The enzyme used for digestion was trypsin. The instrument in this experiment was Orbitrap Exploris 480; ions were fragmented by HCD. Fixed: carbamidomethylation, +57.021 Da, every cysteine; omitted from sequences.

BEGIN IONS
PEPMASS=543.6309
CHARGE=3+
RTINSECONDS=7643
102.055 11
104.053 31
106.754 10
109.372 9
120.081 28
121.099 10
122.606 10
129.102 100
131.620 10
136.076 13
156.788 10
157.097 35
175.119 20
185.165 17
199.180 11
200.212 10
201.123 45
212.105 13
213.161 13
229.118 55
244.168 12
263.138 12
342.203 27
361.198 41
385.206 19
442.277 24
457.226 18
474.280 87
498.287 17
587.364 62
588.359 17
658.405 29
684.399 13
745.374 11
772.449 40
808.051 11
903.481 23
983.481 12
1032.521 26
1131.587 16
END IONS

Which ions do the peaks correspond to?
175.119 y1+, 361.198 y2+, 474.280 y3+, 587.364 y4+, 658.405 y5+, 772.449 y6+, 903.481 y7+, 1032.521 y8+, 1131.587 y9+, 157.097 b2+, 385.206 b4+, 498.287 b5+, 129.102 a2+, 185.165 VI-CO internal, 201.123 ID-CO internal, 213.161 VI internal, 229.118 ID internal, 342.203 IDL internal, 457.226 DLVE internal, 102.055 E immonium, 104.053 M immonium

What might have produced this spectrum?
GVIDLVEMNALIWR, firm, 99%

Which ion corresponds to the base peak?
m/z 129.102 is a2+: the first 2 residues (GV), charge 1+, minus CO.

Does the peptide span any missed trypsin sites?
Zero.

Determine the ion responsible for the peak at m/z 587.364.
Ion y4+ is the peak at m/z 587.364: the last 4 residues (LIWR), charge 1+.

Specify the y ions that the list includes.
y1, y2, y3, y4, y5, y6, y7, y8 and y9.